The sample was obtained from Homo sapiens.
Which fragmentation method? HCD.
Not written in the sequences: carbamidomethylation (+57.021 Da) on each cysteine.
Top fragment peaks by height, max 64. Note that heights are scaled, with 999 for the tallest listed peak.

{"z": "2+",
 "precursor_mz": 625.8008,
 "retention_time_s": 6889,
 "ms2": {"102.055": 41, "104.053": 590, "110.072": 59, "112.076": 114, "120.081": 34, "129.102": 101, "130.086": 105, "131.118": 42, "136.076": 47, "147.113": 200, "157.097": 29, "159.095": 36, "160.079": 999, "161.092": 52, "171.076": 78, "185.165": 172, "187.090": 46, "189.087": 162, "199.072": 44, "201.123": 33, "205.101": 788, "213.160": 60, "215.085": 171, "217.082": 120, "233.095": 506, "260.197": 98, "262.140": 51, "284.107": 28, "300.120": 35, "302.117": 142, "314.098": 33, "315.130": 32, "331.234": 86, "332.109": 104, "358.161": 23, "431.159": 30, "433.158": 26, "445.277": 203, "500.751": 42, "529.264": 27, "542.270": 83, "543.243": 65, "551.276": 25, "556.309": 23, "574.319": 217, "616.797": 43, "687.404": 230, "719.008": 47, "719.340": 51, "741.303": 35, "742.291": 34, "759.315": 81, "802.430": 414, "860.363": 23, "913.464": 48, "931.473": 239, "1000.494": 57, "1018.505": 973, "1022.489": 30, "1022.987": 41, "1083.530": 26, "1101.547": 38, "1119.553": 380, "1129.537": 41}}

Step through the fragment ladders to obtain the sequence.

The precursor, m/z 625.8008 with charge state 2+, has neutral mass 1249.587 Da.

y series from the C-terminal end, starting value H2O + H+ (19.018):
y1 147.113: +128.095 = K
y2 260.197: +113.084 = L/I
y3 331.234: +71.037 = A
y4 445.277: +114.043 = N
y5 574.319: +129.042 = E
y6 687.404: +113.085 = L/I
y7 802.430: +115.026 = D
y8 931.473: +129.043 = E
y9 1018.505: +87.032 = S
y10 1119.553: +101.048 = T
Final y -> MH+: 131.04 = M

The peptide matched here is MTSEDLENALK; its mass is calculated as 1249.586 Da. The ladders do not distinguish L from I.

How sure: confident
Assigned peaks: 147.113 [y1 +K]; 260.197 [y2 +L]; 331.234 [y3 +A]; 445.277 [y4 +N]; 574.319 [y5 +E]; 687.404 [y6 +L]; 802.430 [y7 +D]; 931.473 [y8 +E]; 1018.505 [y9 +S]; 1119.553 [y10 +T]; 233.095 [b2 +MT]; 129.102 [y1-H2O]; 130.086 [y1-NH3]; 556.309 [y5-H2O]; 913.464 [y8-H2O]; 1000.494 [y9-H2O]; 500.751 [y9-H2O++]; 1101.547 [y10-H2O]; 551.276 [y10-H2O++]; 215.085 [b2-H2O]; 302.117 [b3-H2O]; 431.159 [b4-H2O]; 205.101 [a2]; 616.797 [parent-H2O++]; 161.092 [internal-TS-CO]; 171.076 [internal-TS-H2O]; 189.087 [internal-TS]; 199.072 [internal-SE-H2O]; 217.082 [internal-SE]; 314.098 [internal-SED-H2O]; 315.130 [internal-ENA]; 332.109 [internal-SED]; 358.161 [internal-EDL]; 433.158 [internal-TSED]; 102.055 [E immonium]; 104.053 [M immonium]